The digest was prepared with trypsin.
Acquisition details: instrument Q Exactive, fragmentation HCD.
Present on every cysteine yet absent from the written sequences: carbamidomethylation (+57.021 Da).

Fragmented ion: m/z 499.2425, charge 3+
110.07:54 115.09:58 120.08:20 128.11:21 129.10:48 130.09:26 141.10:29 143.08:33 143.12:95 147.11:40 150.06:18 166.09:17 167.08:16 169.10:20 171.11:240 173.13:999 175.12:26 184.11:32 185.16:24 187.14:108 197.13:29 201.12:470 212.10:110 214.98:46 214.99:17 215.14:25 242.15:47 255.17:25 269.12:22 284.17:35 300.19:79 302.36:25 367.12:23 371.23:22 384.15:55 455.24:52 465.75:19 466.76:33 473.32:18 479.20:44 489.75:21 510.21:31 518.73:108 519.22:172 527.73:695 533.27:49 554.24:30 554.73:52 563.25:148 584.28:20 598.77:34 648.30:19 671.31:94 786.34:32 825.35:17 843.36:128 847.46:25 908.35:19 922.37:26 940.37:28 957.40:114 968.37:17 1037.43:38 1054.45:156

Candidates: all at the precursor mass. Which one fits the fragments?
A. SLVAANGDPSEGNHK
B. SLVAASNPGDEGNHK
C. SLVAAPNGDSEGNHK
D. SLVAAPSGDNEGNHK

C = SLVAAPNGDSEGNHK.

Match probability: 99%
Fragment ions: y1 147.11, y2 284.17, y4 455.24, y5 584.28, y6 671.31, y7 786.34, y8 843.36, y9 957.40, y9²⁺ 479.20, y10 1054.45, y10²⁺ 527.73, y11²⁺ 563.25, y12²⁺ 598.77, y13²⁺ 648.30, b2 201.12, b3 300.19, b4 371.23, y1-H2O 129.10, y1-NH3 130.09, y8-H2O 825.35, y9-NH3 940.37, y10-NH3 1037.43, y10-H2O²⁺ 518.73, y10-NH3²⁺ 519.22, y11-H2O²⁺ 554.24, y11-NH3²⁺ 554.73, a2 173.13, AA-CO internal 115.09, AP-CO internal 141.10, AA internal 143.08, VA-CO internal 143.12, AP internal 169.10, VA internal 171.11, PN-CO internal 184.11, PN internal 212.10, VAA internal 242.15, PNG internal 269.12, PNGD internal 384.15, imm. H 110.07